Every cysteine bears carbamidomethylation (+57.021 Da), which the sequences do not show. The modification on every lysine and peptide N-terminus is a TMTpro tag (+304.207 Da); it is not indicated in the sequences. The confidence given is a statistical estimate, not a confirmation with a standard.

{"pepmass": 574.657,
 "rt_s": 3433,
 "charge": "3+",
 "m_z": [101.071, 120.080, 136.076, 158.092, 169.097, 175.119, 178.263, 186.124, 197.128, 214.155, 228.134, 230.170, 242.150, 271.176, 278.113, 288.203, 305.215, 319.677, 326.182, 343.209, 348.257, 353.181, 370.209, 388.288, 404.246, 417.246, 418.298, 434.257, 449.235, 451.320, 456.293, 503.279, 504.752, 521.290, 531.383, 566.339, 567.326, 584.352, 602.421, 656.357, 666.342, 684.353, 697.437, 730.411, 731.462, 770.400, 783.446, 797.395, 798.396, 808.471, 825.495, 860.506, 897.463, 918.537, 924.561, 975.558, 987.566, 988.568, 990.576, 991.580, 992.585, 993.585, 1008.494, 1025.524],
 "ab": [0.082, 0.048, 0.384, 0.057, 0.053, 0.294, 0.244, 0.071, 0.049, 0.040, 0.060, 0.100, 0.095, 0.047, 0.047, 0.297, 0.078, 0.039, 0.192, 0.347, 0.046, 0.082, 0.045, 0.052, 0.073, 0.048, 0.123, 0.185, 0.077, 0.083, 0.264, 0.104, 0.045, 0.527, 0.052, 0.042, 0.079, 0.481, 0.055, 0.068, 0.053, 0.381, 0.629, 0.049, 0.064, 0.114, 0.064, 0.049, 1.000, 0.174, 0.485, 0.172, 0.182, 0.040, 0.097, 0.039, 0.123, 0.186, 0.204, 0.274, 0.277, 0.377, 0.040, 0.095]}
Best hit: ESYNVQLQLPAR
Estimated confidence: 0.99
Not ruled out: n/a
Mods: only the fixed ones | Molecular formula: C70[13C]7H125N19[15N]2O23 | Cleavages seen: 10 of 11 | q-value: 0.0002
Fragment matches: y1 175.119, y3 343.209, y4 456.293, y5 584.352, y6 697.437, y7 825.495, y8 924.561, b1 434.257, b2 521.290, b3 684.353, b4 798.396, b5 897.463, b6 1025.524, y1-NH3 158.092, y3-NH3 326.182, y5-NH3 567.326, y7-NH3 808.471, b2-H2O 503.279, b3-H2O 666.342, b6-NH3 1008.494, a3 656.357, a4 770.400, int(PA) 169.097, int(QL-CO) 214.155, int(VQ) 228.134, int(QL) 242.150, int(YN) 278.113, int(QLQ) 370.209, imm. Q 101.071, imm. Y 136.076, intact tag 305.215

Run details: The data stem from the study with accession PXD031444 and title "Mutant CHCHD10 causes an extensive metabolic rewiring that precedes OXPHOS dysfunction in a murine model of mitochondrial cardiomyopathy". Sample organism: Mus musculus. Recorded for this sample: material: heart. Peptides were generated by digestion with trypsin. Run on Orbitrap Fusion Lumos, fragmented with HCD.